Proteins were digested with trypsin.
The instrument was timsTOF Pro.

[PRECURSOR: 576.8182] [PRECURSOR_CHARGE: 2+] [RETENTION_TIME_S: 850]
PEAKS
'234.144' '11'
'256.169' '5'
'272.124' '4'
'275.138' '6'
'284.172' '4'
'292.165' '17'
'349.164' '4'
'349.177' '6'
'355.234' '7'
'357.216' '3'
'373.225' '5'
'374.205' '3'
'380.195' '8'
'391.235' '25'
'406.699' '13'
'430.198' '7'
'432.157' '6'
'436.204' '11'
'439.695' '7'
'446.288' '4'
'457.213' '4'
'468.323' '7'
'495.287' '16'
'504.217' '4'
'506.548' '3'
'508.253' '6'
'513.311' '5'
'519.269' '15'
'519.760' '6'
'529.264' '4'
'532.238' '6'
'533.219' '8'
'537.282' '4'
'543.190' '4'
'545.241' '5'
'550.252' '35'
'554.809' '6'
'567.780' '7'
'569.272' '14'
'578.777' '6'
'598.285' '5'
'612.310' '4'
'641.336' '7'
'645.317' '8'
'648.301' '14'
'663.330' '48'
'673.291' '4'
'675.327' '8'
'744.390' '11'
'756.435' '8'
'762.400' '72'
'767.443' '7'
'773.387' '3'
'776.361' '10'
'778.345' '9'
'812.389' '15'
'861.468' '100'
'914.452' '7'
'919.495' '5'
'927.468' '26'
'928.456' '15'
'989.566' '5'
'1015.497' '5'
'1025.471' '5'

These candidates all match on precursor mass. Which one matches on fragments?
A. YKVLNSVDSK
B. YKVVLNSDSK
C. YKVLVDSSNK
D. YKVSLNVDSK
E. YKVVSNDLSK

B

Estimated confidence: 0.99
Peak annotations: y2 = 234.14; y3 = 349.18; y4 = 436.20; y5 = 550.25; y6 = 663.33; y7 = 762.40; y8 = 861.47; y9 = 989.57; y9 2+ = 495.29; b2 = 292.17; b3 = 391.24; b8 = 919.50; y5-H2O = 532.24; y5-NH3 = 533.22; y6-H2O = 645.32; y7-H2O = 744.39; b2-NH3 = 275.14; b3-H2O = 373.23; b3-NH3 = 374.21